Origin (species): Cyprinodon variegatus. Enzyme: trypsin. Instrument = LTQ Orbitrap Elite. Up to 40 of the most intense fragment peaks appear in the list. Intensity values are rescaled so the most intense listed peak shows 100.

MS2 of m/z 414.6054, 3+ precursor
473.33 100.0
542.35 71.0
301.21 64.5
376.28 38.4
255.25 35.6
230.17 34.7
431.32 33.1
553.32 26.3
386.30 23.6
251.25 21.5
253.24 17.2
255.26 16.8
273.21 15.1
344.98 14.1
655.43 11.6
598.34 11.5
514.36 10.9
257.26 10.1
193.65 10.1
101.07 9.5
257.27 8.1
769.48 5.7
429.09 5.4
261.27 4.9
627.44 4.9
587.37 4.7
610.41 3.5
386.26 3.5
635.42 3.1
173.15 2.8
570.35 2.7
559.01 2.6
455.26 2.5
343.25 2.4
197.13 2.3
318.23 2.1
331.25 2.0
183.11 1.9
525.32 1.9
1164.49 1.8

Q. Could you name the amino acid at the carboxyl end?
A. K (lysine).

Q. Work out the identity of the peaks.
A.
ion	m/z
y1	376.28
y2	473.33
y3	587.37
b1	301.21
b3	542.35
b4	655.43
b5	769.48
y3-NH3	570.35
b3-NH3	525.32
a1	273.21
a2	386.30
a3	514.36
a4	627.44
imm(Q)	101.07
tag ion	230.17

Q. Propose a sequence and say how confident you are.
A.
1. (+229.16)-AIQLNPK(+229.16) (secure)